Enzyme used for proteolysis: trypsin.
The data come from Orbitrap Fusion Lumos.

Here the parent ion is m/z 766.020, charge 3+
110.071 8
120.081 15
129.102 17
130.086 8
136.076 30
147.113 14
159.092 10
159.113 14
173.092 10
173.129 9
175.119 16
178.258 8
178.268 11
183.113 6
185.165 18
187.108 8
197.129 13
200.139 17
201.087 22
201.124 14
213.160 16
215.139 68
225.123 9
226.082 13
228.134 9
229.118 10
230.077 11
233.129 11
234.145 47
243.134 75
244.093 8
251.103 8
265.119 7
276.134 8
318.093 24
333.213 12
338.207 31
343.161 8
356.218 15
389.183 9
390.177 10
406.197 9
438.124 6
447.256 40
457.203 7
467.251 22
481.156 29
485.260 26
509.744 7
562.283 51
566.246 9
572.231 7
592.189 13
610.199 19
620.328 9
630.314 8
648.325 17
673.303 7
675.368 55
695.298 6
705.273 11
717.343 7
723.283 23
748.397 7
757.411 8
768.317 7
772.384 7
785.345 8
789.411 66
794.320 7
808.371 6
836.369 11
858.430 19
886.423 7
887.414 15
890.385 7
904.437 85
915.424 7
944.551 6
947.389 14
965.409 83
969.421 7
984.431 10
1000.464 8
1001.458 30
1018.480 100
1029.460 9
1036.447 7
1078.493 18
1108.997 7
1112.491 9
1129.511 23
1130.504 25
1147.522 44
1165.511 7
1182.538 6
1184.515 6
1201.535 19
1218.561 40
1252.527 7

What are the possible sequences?
1. ELLEYSDDIAENDNLDNVSK - 0.99

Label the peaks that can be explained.
1018.480: y9, 904.437: y8, 965.409: b8, 243.134: b2, 215.139: a2, 789.411: y7, 675.368: y6, 562.283: y5, 234.145: y2, 1147.522: y10, 447.256: y4, 1218.561: y11, 338.207: b3-H2O, 1001.458: y9-NH3, 136.076: imm(Y), 481.156: YSDD internal, 485.260: b4, 1130.504: y10-NH3, 318.093: SDD internal, 1129.511: y10-H2O, 201.087: AE internal, 467.251: b4-H2O, 1201.535: y11-NH3, 1078.493: b9, 648.325: b5, 129.102: y1-H2O, 200.139: NL-CO internal, 887.414: y8-NH3, 356.218: b3, 147.113: y1, 159.113: VS-CO internal, 201.124: DI-CO internal, 226.082: EN-H2O internal, 333.213: y3, 230.077: ND internal, 173.092: AE-CO internal, 229.118: DI internal, 228.134: NL internal, 406.197: LEY internal, 620.328: a5, 225.123: b2-H2O, 343.161: DNL internal, 187.108: VS internal, 244.093: EN internal, 630.314: b5-H2O, 1000.464: y9-H2O, 251.103: YS internal, 130.086: y1-NH3, 886.423: y8-H2O, 717.343: b6-H2O, 772.384: y7-NH3, 509.744: y9 2+, 457.203: NDNL internal

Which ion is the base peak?
What appears at m/z 1018.480 is y9, namely the last 9 residues (NDNLDNVSK), charge 1+.

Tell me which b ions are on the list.
b2, b3, b4, b5, b8 and b9.